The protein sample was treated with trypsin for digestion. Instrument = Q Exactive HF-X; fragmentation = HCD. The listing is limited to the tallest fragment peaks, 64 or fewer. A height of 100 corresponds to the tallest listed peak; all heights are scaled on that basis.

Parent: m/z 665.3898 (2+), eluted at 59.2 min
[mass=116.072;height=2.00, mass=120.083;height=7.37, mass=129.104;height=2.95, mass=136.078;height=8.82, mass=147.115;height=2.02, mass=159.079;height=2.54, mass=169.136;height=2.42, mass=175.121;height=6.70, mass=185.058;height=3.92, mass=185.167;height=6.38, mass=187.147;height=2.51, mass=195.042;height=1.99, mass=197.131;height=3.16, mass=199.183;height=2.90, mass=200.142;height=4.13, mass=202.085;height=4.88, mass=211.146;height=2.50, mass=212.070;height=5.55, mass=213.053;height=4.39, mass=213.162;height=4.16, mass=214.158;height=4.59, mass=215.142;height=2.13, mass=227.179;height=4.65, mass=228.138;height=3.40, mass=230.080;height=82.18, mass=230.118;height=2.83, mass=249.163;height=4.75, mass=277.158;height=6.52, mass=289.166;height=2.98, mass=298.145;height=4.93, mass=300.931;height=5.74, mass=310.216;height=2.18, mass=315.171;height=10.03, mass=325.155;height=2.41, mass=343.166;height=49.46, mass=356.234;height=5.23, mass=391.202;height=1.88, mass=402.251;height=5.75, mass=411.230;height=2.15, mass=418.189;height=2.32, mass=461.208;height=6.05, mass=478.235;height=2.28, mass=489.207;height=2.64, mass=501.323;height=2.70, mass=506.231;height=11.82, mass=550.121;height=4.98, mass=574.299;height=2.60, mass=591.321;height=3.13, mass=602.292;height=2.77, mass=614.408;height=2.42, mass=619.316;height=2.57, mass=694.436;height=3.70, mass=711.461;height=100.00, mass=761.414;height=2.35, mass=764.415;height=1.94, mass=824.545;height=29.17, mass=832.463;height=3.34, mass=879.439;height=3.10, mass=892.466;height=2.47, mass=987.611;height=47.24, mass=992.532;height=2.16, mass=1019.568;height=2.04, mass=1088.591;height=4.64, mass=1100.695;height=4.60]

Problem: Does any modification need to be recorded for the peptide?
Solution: None.

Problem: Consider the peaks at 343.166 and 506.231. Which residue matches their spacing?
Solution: Delta = 163.065; match: tyrosine (Y) (residue mass 163.063).

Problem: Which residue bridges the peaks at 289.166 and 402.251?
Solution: The difference is 113.085, which corresponds to leucine or isoleucine (L/I), residue mass 113.084.

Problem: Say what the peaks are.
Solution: imm Y = 136.078 | y1 = 175.121 | int(LV-CO) = 185.167 | int(NI-CO) = 200.142 | a2 = 202.085 | int(LP) = 211.146 | b2-H2O = 212.070 | b2-NH3 = 213.053 | int(LV) = 213.162 | int(NI) = 228.138 | b2 = 230.080 | int(IY-CO) = 249.163 | int(IY) = 277.158 | y2 = 289.166 | int(PLV) = 310.216 | a3 = 315.171 | b3-H2O = 325.155 | b3 = 343.166 | y6 2+ = 356.234 | int(NIY) = 391.202 | y3 = 402.251 | a4 = 478.235 | b4-NH3 = 489.207 | y4 = 501.323 | b4 = 506.231 | a5 = 591.321 | b5-NH3 = 602.292 | y5 = 614.408 | b5 = 619.316 | y6-NH3 = 694.436 | y6 = 711.461 | y7 = 824.545 | y8 = 987.611 | y9 = 1100.695

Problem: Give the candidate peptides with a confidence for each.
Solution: DNIYLPLVLNR
Est. probability: 0.99

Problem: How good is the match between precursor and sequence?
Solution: From the calculated m/z, 665.3799, an error of +14.9 ppm follows.

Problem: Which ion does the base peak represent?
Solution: The ion y6 accounts for m/z 711.461: the last 6 residues (PLVLNR), charge 1+.

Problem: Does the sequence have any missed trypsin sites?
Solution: No.

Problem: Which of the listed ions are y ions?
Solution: y1, y2, y3, y4, y5, y6, y7, y8 and y9.